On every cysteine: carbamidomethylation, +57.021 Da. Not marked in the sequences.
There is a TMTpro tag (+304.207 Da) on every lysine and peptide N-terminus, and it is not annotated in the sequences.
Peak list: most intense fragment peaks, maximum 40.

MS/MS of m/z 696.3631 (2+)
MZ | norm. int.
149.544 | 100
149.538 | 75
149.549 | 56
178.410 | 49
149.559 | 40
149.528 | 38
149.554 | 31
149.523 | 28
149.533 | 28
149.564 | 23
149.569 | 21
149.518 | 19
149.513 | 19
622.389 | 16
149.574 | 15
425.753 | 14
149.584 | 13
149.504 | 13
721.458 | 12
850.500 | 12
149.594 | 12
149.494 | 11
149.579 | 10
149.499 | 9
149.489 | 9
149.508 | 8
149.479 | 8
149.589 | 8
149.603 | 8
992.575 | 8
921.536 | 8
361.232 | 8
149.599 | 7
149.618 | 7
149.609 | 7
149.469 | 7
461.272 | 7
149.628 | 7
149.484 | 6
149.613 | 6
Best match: FLGVEAAM[Oxidation]AY
Posterior probability: 80%
Next best: none in contention
Peak assignments: b3 at 622.389 | b4 at 721.458 | b5 at 850.500 | b7 at 992.575 | b6 at 921.536

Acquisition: Sample source (organism): Homo sapiens. Experimental condition: strain: HCT116; material: cell lysate; extract: soluble fraction after 48-58 °C heat gradient; multiplexed treatments: water control, O-acetyl-ADP-ribose, ADP-ribose, nicotinamide, NAD, AMP (1 mM each). Proteins were proteolysed with trypsin. MS/MS on Orbitrap Fusion Lumos, fragmentation by HCD.